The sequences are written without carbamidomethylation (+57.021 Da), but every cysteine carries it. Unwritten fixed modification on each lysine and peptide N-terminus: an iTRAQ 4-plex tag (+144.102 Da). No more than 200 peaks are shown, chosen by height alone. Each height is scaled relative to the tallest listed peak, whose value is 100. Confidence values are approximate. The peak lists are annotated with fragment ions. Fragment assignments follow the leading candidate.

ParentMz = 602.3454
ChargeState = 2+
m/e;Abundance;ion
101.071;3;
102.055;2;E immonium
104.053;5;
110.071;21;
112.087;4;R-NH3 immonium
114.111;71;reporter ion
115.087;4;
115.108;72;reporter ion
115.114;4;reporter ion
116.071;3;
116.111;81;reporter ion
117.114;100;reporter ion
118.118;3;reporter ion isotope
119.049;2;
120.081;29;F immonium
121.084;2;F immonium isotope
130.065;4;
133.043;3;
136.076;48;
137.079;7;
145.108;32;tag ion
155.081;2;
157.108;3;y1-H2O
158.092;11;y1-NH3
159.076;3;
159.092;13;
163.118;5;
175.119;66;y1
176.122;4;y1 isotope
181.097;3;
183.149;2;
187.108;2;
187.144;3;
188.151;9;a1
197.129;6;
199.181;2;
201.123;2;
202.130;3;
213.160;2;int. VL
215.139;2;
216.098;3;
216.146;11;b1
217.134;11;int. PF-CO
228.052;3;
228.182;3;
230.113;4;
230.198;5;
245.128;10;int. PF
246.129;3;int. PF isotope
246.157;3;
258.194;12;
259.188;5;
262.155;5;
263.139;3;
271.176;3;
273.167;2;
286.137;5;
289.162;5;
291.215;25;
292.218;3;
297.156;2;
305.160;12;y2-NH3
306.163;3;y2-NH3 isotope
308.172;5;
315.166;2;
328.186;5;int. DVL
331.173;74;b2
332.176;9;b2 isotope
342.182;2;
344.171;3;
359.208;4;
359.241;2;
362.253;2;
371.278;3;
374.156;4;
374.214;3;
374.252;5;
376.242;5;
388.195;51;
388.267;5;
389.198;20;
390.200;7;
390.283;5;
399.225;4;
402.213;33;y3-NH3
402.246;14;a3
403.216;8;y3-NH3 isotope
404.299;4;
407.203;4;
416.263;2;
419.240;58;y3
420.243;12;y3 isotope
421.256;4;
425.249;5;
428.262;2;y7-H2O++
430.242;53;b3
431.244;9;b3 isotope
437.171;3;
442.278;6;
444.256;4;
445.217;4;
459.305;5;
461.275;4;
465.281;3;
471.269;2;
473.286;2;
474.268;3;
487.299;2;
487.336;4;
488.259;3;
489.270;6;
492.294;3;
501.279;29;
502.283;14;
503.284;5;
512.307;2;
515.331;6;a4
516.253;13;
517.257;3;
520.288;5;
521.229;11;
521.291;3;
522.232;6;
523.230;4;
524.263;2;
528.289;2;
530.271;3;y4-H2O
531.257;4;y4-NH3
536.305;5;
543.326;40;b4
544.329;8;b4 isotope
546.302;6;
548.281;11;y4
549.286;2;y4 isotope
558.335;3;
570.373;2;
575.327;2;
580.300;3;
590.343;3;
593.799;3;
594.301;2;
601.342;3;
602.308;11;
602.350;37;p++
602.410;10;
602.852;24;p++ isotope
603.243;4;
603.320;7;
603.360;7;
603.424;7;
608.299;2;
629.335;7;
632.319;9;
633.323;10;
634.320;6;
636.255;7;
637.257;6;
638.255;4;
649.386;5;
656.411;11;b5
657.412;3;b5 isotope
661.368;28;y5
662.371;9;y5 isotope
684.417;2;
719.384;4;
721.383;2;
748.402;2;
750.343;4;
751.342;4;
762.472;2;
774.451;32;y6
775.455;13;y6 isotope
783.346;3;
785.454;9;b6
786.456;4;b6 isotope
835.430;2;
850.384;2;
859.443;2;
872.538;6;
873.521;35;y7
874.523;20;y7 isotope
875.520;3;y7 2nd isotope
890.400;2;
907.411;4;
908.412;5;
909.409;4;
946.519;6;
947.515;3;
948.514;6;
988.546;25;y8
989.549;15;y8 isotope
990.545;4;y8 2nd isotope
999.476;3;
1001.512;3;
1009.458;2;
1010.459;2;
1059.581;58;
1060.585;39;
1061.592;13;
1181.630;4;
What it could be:
1) ADVLLEPFR	0.99
Modified residues: only the fixed ones
Calculated mass: 1202.6781 Da
Matched intensity: 57%
Bonds covered: 7 of 8
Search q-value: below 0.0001
Species: Mus musculus
Observed mass: 1202.676 Da
Stretches of unproven order: P7-F8

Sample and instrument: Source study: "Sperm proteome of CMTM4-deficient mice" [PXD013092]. Sample source (organism): Mus musculus. Sample details: material: sperm; itraq mix: Cmtm4 knockout and wild type. Proteolysis was carried out with trypsin. For these measurements the instrument was Q Exactive.